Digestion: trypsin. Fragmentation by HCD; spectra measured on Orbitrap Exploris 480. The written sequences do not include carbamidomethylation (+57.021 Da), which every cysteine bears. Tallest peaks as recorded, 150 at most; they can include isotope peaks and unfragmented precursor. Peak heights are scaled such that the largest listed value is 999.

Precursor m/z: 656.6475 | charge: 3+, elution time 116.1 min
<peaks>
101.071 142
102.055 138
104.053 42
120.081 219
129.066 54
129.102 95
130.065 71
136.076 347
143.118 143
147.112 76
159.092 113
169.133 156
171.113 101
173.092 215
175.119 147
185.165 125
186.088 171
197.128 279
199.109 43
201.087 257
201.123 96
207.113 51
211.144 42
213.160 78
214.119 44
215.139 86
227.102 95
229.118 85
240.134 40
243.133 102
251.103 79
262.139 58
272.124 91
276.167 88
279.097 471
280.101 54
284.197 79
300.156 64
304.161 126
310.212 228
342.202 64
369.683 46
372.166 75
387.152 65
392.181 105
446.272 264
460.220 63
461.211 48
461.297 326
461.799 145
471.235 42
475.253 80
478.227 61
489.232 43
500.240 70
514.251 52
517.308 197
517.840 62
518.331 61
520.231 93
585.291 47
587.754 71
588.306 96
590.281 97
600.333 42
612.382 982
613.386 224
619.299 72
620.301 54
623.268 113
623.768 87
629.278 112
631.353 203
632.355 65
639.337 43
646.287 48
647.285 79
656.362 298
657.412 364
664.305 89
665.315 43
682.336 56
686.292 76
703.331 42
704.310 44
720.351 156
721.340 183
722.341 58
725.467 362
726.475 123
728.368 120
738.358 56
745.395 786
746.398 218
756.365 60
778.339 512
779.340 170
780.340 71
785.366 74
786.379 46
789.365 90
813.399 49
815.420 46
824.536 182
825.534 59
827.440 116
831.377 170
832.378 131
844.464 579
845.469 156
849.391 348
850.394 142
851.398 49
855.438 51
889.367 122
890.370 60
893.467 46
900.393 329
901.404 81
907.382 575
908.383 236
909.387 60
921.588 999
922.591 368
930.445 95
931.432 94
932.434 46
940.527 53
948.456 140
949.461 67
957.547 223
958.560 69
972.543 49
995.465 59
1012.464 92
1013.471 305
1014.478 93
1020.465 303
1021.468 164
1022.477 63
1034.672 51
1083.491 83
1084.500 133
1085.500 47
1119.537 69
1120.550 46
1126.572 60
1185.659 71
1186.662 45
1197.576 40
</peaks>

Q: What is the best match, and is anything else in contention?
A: QYSVWGQVIEGMDNVDK
Assignment confidence: 0.99

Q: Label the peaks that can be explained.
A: y1 = 147.112; y2 = 262.139; y4 = 475.253; y5 = 590.281; y7 = 778.339; y8 = 907.382; y9 = 1020.465; y10 = 1119.537; b4 = 478.227; b5 = 664.305; b6 = 721.340; b7 = 849.391; b8 = 948.456; y1-H2O = 129.102; y8-H2O = 889.367; y14-H2O^2 = 786.379; b4-H2O = 460.220; b4-NH3 = 461.211; b5-H2O = 646.287; b5-NH3 = 647.285; b6-H2O = 703.331; b6-NH3 = 704.310; b7-H2O = 831.377; b8-H2O = 930.445; b8-NH3 = 931.432; a1 = 101.071; int(IEG) = 300.156; int(VIE) = 342.202; int(WGQ) = 372.166; int(VWGQ) = 471.235; imm(E) = 102.055; imm(M) = 104.053; imm(Y) = 136.076; imm(W) = 159.092; b5 isotope = 665.315; b6 isotope = 722.341; y7 isotope = 779.340; y7 2nd isotope = 780.340; b7-H2O isotope = 832.378; b7 isotope = 850.394; b7 2nd isotope = 851.398; y8-H2O isotope = 890.370; y8 isotope = 908.383; y8 2nd isotope = 909.387; b8-NH3 isotope = 932.434; b8 isotope = 949.461; y9 isotope = 1021.468; y9 2nd isotope = 1022.477; y10 isotope = 1120.550
Further peaks fit a co-eluting peptide: AEADLEGVDILVNNAGITR, charge 3, m/z 657.35; its peaks: y1 = 175.119; b2 = 201.087; b3 = 272.124; y2 = 276.167; b4 = 387.152; y4 = 446.272; y5 = 517.308; b6 = 629.278; y6 = 631.353; y7 = 745.395; b8 = 785.366; y8 = 844.464; b9 = 900.393; y9 = 957.547; b10 = 1013.471; y11 = 1185.659